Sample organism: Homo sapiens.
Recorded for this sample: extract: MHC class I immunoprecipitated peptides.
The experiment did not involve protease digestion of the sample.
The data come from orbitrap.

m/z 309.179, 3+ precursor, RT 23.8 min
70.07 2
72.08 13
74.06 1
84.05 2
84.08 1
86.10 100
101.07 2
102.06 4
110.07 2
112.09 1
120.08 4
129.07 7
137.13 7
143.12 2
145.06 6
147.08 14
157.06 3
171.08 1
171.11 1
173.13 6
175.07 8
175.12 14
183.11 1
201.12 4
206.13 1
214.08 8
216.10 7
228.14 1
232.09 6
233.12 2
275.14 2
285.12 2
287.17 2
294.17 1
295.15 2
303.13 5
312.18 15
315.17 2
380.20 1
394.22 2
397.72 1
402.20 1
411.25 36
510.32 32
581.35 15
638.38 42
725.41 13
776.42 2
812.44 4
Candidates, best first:
* ISSGAVVHR, 99%
Chemical formula: C39H68N14O12
Calculated mass: 924.5141 Da
Intensity explained: 92%
Backbone bonds with an ion: 8 of 8
Protein match: Krueppel-like factor 16 (KLF16, Q9BXK1)
Position in protein: 19-27
Organism: Homo sapiens
Measured neutral mass: 924.515 Da
Residues whose order the peaks leave open: none
What each peak is:
- 72.08: imm(V)
- 86.10: imm(L/I)
- 101.07: int GA-CO
- 110.07: imm(H)
- 112.09: imm(R-NH3)
- 129.07: int GA
- 143.12: int AV-CO
- 145.06: int SG
- 147.08: int SS-CO
- 157.06: int SS-H2O
- 171.11: int AV
- 173.13: a2
- 175.07: int SS
- 175.12: y1
- 183.11: b2-H2O
- 201.12: b2
- 206.13: y3 2+
- 214.08: int SSG-H2O
- 216.10: int SGA
- 228.14: int GAV
- 232.09: int SSG
- 294.17: y2-H2O
- 295.15: y2-NH3
- 303.13: int SSGA
- 312.18: y2
- 315.17: int SGAV
- 394.22: y3-NH3
- 397.72: y8-H2O 2+
- 411.25: y3
- 510.32: y4
- 581.35: y5
- 638.38: y6
- 725.41: y7
- 812.44: y8